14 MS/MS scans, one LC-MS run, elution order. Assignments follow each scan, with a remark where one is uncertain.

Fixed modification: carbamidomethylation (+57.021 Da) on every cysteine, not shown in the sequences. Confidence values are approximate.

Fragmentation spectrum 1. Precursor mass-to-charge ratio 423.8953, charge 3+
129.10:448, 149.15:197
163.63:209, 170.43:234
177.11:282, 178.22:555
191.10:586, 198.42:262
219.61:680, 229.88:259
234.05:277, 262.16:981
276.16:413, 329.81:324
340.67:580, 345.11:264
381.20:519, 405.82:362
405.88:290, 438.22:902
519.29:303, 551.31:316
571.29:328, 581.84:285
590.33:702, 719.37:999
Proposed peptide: RSHGLEASERK
Probability: 0.99
Other possibilities: none found
Fragment matches: {"129.10": "y1-H2O", "191.10": "b3++", "219.61": "b4++", "276.16": "b5++", "340.67": "b6++", "381.20": "b3", "438.22": "b4", "519.29": "y4", "551.31": "b5", "590.33": "y5", "719.37": "y6"}

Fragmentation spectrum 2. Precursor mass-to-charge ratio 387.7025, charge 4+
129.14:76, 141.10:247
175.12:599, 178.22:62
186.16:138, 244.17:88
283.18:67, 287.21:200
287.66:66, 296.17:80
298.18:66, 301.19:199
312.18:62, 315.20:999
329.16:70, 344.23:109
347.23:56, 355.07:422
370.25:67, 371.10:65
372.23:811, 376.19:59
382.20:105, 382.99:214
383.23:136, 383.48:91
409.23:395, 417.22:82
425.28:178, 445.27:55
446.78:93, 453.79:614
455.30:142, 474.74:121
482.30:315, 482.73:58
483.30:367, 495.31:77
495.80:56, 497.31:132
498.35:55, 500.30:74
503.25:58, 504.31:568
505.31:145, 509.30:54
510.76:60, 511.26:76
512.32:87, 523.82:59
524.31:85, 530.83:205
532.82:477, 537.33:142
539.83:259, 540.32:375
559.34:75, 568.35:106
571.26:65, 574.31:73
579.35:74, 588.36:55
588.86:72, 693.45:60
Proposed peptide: KPAGPEEESTLHPR
Probability: 0.45
Other possibilities: none of these (0.55)
Fragment matches: {"175.12": "y1", "312.18": "y5++", "409.23": "y3"}

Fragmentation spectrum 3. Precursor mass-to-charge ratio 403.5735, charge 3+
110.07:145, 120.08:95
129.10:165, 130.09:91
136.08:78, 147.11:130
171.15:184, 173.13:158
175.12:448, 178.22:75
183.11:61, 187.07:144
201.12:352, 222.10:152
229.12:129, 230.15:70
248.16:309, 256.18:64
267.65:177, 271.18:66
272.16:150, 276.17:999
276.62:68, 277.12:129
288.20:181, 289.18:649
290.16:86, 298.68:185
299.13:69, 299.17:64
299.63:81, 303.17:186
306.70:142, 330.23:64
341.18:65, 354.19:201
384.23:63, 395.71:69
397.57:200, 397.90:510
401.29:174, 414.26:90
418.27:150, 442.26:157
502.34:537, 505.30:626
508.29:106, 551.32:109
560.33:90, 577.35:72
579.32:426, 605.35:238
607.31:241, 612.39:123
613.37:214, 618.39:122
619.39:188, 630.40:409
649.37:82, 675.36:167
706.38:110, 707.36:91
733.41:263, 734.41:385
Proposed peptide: RVWHQTLLR
Probability: 0.99
Other possibilities: none found
Fragment matches: {"110.07": "Imm-H", "120.08": "b2-NH3++", "175.12": "y1", "256.18": "b2", "271.18": "y2-NH3", "288.20": "y2", "290.16": "b4++", "306.70": "y5-H2O++", "354.19": "b5++", "384.23": "y6++", "395.71": "b6-H2O++", "397.57": "precursor-H2O+++", "397.90": "precursor-NH3+++", "401.29": "y3", "414.26": "a3", "442.26": "b3", "502.34": "y4", "551.32": "a4", "579.32": "b4", "612.39": "y5-H2O", "613.37": "y5-NH3", "630.40": "y5", "707.36": "b5"}

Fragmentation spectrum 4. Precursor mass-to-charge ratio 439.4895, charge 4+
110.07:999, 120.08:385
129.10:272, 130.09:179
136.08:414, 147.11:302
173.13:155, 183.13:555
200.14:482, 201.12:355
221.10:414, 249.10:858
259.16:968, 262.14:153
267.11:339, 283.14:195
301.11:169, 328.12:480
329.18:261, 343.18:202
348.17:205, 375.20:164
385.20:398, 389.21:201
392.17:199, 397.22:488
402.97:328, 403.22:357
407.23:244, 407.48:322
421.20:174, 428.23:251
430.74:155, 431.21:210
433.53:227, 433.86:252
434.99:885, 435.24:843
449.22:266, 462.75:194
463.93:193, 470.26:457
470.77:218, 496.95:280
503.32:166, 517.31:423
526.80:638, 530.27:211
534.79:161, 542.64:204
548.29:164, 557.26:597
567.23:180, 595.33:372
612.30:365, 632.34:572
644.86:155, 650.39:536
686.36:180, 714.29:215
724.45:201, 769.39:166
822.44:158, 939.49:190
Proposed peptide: EHVTVHLGLHDVRDK
Probability: 0.99
Other possibilities: none found
Fragment matches: {"110.07": "Imm-H", "129.10": "y1-H2O", "130.09": "y1-NH3", "147.11": "y1", "173.13": "internal VT-CO", "201.12": "internal VT", "249.10": "b2-H2O", "259.16": "y4++", "262.14": "y2", "267.11": "b2", "343.18": "b6-H2O++", "348.17": "b3-H2O", "375.20": "b10+++", "385.20": "y6++", "397.22": "y10+++", "407.23": "y14++++", "407.48": "y14++++ 13C", "428.23": "b8-H2O++", "434.99": "precursor-H2O++++", "435.24": "precursor-NH3++++", "449.22": "b4-H2O", "463.93": "y12+++", "470.26": "y8++", "496.95": "y13+++", "517.31": "y4", "526.80": "y9++", "542.64": "y14+++", "548.29": "b5-H2O", "595.33": "y10++", "632.34": "y5", "644.86": "y11++", "769.39": "y6", "939.49": "y8"}

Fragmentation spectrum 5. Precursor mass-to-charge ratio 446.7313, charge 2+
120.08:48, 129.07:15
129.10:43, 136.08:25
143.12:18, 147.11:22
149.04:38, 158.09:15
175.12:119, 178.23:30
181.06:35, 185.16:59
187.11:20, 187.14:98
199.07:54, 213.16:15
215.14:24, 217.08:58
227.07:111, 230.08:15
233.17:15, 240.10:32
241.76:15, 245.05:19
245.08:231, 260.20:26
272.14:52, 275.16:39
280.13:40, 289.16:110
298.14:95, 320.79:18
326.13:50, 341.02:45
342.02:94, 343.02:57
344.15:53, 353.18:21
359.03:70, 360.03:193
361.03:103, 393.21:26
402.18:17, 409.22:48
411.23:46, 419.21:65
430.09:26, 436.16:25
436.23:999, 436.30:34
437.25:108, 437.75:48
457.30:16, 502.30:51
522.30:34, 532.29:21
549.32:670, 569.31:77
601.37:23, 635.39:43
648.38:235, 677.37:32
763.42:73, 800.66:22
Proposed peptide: EDVIFNR
Probability: 0.99
Other possibilities: none found
Fragment matches: {"120.08": "Imm-F", "158.09": "y1-NH3", "175.12": "y1", "185.16": "internal VI-CO", "213.16": "internal VI", "217.08": "a2", "227.07": "b2-H2O", "245.08": "b2", "272.14": "y2-NH3", "275.16": "y4++", "289.16": "y2", "326.13": "b3-H2O", "344.15": "b3", "419.21": "y3-NH3", "436.23": "y3", "532.29": "y4-NH3", "549.32": "y4", "648.38": "y5", "763.42": "y6"}

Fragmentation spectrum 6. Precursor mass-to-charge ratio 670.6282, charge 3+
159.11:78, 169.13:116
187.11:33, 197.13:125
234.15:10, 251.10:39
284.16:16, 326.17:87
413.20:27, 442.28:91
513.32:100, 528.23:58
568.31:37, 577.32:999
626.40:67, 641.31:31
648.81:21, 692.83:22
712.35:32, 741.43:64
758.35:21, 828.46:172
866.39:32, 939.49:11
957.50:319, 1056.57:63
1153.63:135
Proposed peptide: DYSEMYVTCARDGLDSK
Probability: 0.90
Other possibilities: none found
Fragment matches: {"234.15": "y2", "251.10": "a2", "692.83": "y12++", "758.35": "y13++", "866.39": "y15++"}

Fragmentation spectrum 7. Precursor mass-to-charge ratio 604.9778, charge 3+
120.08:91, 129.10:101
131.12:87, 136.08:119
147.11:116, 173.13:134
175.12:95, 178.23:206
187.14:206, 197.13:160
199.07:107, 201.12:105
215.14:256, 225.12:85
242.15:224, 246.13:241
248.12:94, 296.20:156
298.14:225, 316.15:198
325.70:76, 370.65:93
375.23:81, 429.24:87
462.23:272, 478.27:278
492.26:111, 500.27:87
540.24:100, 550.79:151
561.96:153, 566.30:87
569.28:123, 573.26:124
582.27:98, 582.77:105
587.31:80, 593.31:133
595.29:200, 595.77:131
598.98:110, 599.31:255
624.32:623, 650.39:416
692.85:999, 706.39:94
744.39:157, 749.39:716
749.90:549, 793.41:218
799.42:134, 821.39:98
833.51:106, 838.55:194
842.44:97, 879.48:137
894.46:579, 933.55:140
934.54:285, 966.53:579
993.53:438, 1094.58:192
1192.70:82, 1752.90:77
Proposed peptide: [Acetyl]-SSVLHFYVRPSGHER
Probability: 0.90
Other possibilities: none found
Fragment matches: {"120.08": "Imm-F", "136.08": "Imm-Y", "175.12": "y1", "199.07": "b2-H2O", "298.14": "b3-H2O", "316.15": "b3", "429.24": "b4", "550.79": "y9++", "561.96": "y14+++", "566.30": "b5", "598.98": "precursor-H2O+++", "599.31": "precursor-NH3+++", "624.32": "y10++", "692.85": "y11++", "749.39": "y12++", "842.44": "y14++"}
Looks chimeric with: ITVTSEVPFSK, charge 2, m/z 604.33; its peaks: y1 147.11, b2 215.14, y4 478.27, y7 793.41, y8 894.46, y9 993.53, y10 1094.58

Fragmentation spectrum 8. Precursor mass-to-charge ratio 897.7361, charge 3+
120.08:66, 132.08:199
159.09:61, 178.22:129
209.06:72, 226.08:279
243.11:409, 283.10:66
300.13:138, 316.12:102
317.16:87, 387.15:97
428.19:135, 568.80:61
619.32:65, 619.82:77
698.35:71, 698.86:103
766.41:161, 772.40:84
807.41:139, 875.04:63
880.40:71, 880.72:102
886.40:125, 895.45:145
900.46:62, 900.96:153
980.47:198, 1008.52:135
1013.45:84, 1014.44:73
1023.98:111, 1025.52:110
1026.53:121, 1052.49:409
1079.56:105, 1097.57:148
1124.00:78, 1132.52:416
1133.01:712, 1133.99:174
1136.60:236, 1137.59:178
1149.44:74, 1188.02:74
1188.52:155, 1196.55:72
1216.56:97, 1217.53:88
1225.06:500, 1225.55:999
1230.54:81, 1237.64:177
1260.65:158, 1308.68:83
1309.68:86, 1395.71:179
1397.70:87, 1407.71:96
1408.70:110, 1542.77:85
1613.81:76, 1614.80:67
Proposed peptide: NQGQCGSCWAFSATGALEGQMFRK
Probability: 0.99
Other possibilities: none found
Fragment matches: {"120.08": "Imm-F", "159.09": "Imm-W", "226.08": "b2-NH3", "243.11": "b2", "283.10": "b3-NH3", "300.13": "b3", "428.19": "b4", "568.80": "y10++", "619.32": "y11++", "619.82": "y11++ 13C", "698.35": "y13++", "698.86": "y13++ 13C", "766.41": "y6", "807.41": "y15++", "895.45": "y7", "900.46": "y16++", "980.47": "y17++", "1008.52": "y8", "1023.98": "y18++", "1052.49": "y19++", "1079.56": "y9", "1124.00": "y20-NH3++", "1132.52": "y20++", "1136.60": "y10", "1149.44": "b10", "1188.02": "y21-NH3++", "1188.52": "y21-NH3++ 13C", "1196.55": "y21++", "1225.06": "y22++", "1225.55": "y22++ 13C", "1237.64": "y11", "1308.68": "y12", "1309.68": "y12 13C", "1395.71": "y13", "1542.77": "y14", "1613.81": "y15"}

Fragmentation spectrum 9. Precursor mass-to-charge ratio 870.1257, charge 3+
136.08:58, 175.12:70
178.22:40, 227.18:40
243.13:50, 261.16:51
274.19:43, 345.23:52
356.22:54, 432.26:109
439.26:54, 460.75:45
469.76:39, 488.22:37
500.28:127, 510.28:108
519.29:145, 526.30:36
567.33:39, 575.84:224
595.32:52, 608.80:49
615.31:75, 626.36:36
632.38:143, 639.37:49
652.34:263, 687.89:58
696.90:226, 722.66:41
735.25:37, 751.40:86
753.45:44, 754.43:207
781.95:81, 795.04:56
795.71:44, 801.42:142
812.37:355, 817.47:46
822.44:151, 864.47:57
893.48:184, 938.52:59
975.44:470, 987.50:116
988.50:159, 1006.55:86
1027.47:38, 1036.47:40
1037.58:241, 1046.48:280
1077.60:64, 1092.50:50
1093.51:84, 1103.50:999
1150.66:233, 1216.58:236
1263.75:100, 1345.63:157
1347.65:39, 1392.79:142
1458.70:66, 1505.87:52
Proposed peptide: VLREQQPSVLLELGAYCGYSAVR
Probability: 0.99
Other possibilities: none found
Fragment matches: {"136.08": "Imm-Y", "175.12": "y1", "227.18": "internal LL", "243.13": "internal LE", "274.19": "y2", "345.23": "y3", "356.22": "internal LLE", "432.26": "y4", "460.75": "b8-H2O++", "469.76": "b8++", "488.22": "y8++", "510.28": "b9-H2O++", "519.29": "b9++", "567.33": "b10-NH3++", "575.84": "b10++", "595.32": "y5", "608.80": "y11++", "626.36": "b5", "632.38": "b11++", "639.37": "internal PSVLLE", "652.34": "y6", "687.89": "b12-H2O++", "696.90": "b12++", "754.43": "b6", "781.95": "b14++", "812.37": "y7", "817.47": "b15++", "975.44": "y8", "1037.58": "b9", "1046.48": "y9", "1103.50": "y10", "1150.66": "b10", "1216.58": "y11", "1263.75": "b11", "1345.63": "y12", "1392.79": "b12", "1458.70": "y13", "1505.87": "b13"}

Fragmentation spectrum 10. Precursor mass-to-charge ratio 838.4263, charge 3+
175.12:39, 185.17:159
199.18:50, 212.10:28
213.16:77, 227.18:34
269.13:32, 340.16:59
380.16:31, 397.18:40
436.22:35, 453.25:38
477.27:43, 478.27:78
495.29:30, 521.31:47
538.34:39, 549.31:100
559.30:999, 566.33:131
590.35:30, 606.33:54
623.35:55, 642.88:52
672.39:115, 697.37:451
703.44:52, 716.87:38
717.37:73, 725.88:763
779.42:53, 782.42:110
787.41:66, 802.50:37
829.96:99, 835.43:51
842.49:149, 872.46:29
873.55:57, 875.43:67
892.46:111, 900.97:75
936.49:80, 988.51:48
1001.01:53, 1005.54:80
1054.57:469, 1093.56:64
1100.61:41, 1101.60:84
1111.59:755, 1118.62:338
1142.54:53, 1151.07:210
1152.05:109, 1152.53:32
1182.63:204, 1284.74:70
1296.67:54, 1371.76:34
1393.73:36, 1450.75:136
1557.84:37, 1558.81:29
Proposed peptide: IVDGQEAGWGESPWQAVLLDSKK
Probability: 0.99
Other possibilities: none found
Fragment matches: {"185.17": "a2", "213.16": "b2", "477.27": "y4", "590.35": "y5", "642.88": "y11++", "703.44": "y6", "779.42": "y14++", "802.50": "y7", "872.46": "y15++", "873.55": "y8", "892.46": "y16-NH3++", "900.97": "y16++", "936.49": "y17++", "1001.01": "y18++", "1093.56": "y20++", "1142.54": "y21-NH3++", "1151.07": "y21++", "1284.74": "y11", "1371.76": "y12", "1557.84": "y14"}
Looks chimeric with: LLGPNAGPDGLIPWTR, charge 2, m/z 838.96; its peaks: y1 175.12, b2 227.18, y4 559.30, b6 566.33, b7 623.35, y5 672.39, b9 835.43, y7 842.49, b11 1005.54, y9 1054.57, y10 1111.59, b12 1118.62, y11 1182.63, y12 1296.67, y13 1393.73, y14 1450.75

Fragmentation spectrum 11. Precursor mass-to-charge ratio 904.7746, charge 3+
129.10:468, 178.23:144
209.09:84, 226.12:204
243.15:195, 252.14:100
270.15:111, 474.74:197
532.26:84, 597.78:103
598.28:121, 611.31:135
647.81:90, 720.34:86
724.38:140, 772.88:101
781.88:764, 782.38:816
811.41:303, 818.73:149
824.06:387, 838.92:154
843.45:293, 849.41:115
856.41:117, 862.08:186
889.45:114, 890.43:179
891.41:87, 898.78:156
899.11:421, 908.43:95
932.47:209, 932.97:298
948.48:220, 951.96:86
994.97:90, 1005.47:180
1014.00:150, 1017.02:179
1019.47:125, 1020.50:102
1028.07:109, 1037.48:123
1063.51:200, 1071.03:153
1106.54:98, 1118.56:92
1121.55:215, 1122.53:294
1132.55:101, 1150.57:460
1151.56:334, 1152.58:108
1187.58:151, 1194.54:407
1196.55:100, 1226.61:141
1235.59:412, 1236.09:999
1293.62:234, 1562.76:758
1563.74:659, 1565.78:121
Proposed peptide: KNPMTNYSTIPTAVMDHSISAFMR
Probability: 0.99
Other possibilities: none found
Fragment matches: {"226.12": "b2-NH3", "243.15": "b2", "252.14": "internal PTA-H2O", "270.15": "internal PTA", "474.74": "y8++", "532.26": "y9++", "597.78": "y10++", "598.28": "y10++ 13C", "611.31": "y5", "724.38": "y6", "772.88": "y14-H2O++", "781.88": "y14++", "782.38": "y14++ 13C", "811.41": "y7", "824.06": "y22+++", "849.41": "b7", "862.08": "y23+++", "898.78": "precursor-H2O+++", "899.11": "precursor-NH3+++", "932.47": "y17++", "932.97": "y17++ 13C", "948.48": "y8", "994.97": "b18++", "1005.47": "y18-NH3++", "1014.00": "y18++", "1019.47": "b9-H2O", "1037.48": "b9", "1063.51": "y9", "1071.03": "y19++", "1121.55": "y20++", "1132.55": "b10-H2O", "1150.57": "b10", "1194.54": "y10", "1226.61": "y22-H2O++", "1235.59": "y22++", "1236.09": "y22++ 13C", "1293.62": "y11", "1562.76": "y14"}

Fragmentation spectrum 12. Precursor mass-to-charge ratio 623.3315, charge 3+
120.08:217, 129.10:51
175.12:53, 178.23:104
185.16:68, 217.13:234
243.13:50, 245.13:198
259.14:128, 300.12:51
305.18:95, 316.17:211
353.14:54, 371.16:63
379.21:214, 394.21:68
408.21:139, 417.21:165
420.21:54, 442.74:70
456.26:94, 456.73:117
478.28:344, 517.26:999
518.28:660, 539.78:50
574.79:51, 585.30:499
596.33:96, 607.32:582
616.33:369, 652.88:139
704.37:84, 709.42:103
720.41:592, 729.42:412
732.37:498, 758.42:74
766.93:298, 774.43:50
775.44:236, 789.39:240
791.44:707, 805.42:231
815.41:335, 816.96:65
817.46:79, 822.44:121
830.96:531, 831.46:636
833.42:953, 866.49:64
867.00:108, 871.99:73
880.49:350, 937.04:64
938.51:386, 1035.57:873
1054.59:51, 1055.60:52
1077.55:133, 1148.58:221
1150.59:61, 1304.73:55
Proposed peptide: RDALEFTPFAIEVGFR
Probability: 0.99
Other possibilities: none found
Fragment matches: {"120.08": "Imm-F", "175.12": "y1", "217.13": "internal PF-CO", "243.13": "internal LE", "245.13": "internal PF", "316.17": "internal PFA", "379.21": "y3", "408.21": "b7-H2O++", "417.21": "b7++", "456.26": "b4", "456.73": "b8-H2O++", "478.28": "y4", "518.28": "y9++", "574.79": "b10++", "585.30": "b5", "607.32": "y5", "704.37": "a6", "720.41": "y6", "732.37": "b6", "791.44": "y7", "805.42": "a7", "815.41": "b7-H2O", "833.42": "b7", "938.51": "y8", "1035.57": "y9", "1077.55": "b9", "1148.58": "b10"}
Looks chimeric with: KDIVTNNGVIHLIDQVLVPDSAK, charge 4, m/z 622.85; its peaks: y3 305.18, y4 420.21, y5 517.26, y6 616.33, y7 729.42, b12 1304.73

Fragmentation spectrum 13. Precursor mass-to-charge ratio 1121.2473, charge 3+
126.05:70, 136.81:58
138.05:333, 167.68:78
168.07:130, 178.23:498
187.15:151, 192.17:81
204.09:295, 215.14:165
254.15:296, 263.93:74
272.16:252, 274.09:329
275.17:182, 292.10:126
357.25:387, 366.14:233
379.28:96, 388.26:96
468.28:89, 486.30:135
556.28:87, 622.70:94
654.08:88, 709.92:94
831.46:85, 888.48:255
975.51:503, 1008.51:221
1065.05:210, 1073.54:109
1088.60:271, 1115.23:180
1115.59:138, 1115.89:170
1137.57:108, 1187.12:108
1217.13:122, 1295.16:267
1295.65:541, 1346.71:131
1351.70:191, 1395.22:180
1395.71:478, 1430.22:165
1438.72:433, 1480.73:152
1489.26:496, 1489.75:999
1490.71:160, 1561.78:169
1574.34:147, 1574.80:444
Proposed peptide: LTGLTSSISEMILGHLFSQEELSGNSELIQK
Probability: 0.99
Other possibilities: none found
Fragment matches: {"187.15": "a2", "215.14": "b2", "254.15": "b3-H2O", "272.16": "b3", "275.17": "y2", "388.26": "y3", "468.28": "b5-H2O", "486.30": "b5", "831.46": "y7", "888.48": "y8", "975.51": "y9", "1008.51": "b19++", "1065.05": "y19++", "1088.60": "y10", "1115.23": "precursor-H2O+++", "1115.59": "precursor-NH3+++", "1137.57": "b21++", "1187.12": "y21++", "1295.16": "y23++", "1346.71": "b13", "1351.70": "y24++", "1395.22": "y25++", "1430.22": "y26-NH3++", "1438.72": "y26++", "1480.73": "y27-NH3++", "1489.26": "y27++", "1489.75": "y27++ 13C", "1561.78": "y14"}

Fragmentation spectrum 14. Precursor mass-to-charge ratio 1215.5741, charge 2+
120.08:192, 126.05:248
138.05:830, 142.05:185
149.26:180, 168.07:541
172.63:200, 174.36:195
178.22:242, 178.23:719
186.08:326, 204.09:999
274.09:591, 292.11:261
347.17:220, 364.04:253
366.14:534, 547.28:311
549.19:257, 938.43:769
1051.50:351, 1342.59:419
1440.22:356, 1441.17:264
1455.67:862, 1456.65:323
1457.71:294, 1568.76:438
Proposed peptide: SGTTWLSEIICMIYNNGDVEK
Probability: 0.90
Other possibilities: none found
Fragment matches: {"547.28": "y5", "938.43": "y8", "1051.50": "y9", "1342.59": "y11", "1455.67": "y12", "1568.76": "y13"}

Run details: Proteins were digested with trypsin. Instrument: Orbitrap Fusion Lumos, HCD.